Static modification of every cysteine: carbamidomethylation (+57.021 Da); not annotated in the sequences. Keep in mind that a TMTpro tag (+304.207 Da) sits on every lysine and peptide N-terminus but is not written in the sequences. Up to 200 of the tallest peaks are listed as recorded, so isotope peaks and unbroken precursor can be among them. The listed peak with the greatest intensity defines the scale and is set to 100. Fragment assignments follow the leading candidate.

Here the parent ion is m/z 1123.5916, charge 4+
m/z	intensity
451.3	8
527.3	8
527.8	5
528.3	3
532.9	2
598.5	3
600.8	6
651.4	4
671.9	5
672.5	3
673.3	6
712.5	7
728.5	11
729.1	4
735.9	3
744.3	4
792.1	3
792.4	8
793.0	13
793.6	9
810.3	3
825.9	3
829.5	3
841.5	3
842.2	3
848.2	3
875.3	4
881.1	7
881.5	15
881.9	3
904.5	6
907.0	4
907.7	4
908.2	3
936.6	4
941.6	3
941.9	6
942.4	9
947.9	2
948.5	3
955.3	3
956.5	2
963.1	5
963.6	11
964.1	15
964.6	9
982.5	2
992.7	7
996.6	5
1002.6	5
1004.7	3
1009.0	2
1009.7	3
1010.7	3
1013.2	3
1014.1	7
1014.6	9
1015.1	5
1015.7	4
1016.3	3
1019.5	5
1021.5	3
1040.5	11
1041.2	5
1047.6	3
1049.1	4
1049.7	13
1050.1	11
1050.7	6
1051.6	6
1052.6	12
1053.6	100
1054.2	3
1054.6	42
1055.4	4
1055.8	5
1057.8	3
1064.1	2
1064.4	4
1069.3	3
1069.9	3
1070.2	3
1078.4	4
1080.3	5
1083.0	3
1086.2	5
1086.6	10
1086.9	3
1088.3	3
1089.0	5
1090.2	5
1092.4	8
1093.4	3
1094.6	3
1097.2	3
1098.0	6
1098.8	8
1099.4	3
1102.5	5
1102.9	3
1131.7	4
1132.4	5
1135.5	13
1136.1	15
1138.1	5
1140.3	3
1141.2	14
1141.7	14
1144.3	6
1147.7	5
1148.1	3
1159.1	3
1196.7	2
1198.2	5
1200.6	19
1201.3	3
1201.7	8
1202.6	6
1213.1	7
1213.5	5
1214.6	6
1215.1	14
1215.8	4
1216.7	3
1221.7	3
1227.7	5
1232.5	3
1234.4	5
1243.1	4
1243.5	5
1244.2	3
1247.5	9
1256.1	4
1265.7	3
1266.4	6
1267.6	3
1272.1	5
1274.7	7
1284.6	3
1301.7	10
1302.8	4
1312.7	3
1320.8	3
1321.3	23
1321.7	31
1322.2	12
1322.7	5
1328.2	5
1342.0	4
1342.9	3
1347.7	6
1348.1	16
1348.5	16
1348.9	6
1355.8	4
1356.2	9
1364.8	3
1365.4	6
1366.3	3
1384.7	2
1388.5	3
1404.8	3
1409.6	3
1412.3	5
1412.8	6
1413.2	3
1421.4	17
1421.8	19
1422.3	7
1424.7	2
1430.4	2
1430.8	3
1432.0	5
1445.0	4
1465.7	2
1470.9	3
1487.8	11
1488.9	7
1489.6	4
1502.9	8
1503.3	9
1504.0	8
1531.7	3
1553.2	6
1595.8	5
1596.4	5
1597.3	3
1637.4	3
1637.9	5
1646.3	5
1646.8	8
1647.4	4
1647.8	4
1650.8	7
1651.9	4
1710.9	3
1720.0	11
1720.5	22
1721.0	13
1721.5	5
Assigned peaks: y1 at 451.3, y2 at 598.5, y3 at 712.5, b7^2 at 728.5, b8^2 at 792.4, y4 at 841.5, b12^2 at 963.6, b13^2 at 1014.6, b14^2 at 1049.7, y6 at 1053.6, b16^2 at 1136.1, y7 at 1200.6, b18^2 at 1215.1, y8 at 1301.7, y8 13C at 1302.8, b21^2 at 1321.3, b22-17^2 or b22-18^2 at 1356.2, b23^2 at 1421.4, y9 at 1430.8, y10 at 1487.8, y10 13C at 1488.9, y11 at 1650.8, y11 13C at 1651.9, b28^2 at 1720.0
What it could be:
1. VIKDFMIQGGDITAGDGTGGVSIYGETFPDENFK (secure, 99%)
PTMs: only the fixed ones
Calculated mass: 4490.3137 Da
Mass error: +5.2 ppm
Bonds covered: 18 of 33
Neutral mass: 4490.337 Da

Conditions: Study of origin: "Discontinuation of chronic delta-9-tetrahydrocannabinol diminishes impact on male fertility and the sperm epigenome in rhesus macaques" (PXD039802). The sample material stems from Macaca mulatta. Conditions of this sample: run type: fraction series; material: seminal fluid; mixed conditions: pre-THC, moderate THC, heavy THC and post-discontinuation samples plus pooled reference. The proteins were cleaved with trypsin. Mass spectrometer used: Orbitrap Fusion. Low-resolution MS/MS; allow 0.5 m/z on fragment masses.